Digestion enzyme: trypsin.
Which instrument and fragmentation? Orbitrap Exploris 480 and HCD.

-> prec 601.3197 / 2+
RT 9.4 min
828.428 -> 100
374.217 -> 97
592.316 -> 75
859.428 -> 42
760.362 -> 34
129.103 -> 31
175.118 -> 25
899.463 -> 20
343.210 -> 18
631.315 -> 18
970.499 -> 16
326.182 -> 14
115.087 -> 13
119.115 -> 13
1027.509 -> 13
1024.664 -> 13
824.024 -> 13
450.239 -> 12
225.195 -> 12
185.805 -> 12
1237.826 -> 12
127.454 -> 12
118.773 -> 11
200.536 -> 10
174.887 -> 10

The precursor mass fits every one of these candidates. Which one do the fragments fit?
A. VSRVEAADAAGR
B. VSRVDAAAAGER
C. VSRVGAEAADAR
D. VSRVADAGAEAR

Option A. How many b and y ions match? 11 for A, 5 for B, 5 for C and 5 for D.

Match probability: 0.99
Annotation: 175.12 -> y1+; 374.22 -> y4+; 631.32 -> y7+; 760.36 -> y8+; 859.43 -> y9+; 343.21 -> b3+; 828.43 -> b8+; 899.46 -> b9+; 450.24 -> b9++; 970.50 -> b10+; 1027.51 -> b11+; 326.18 -> b3-NH3+; 592.32 -> p-H2O++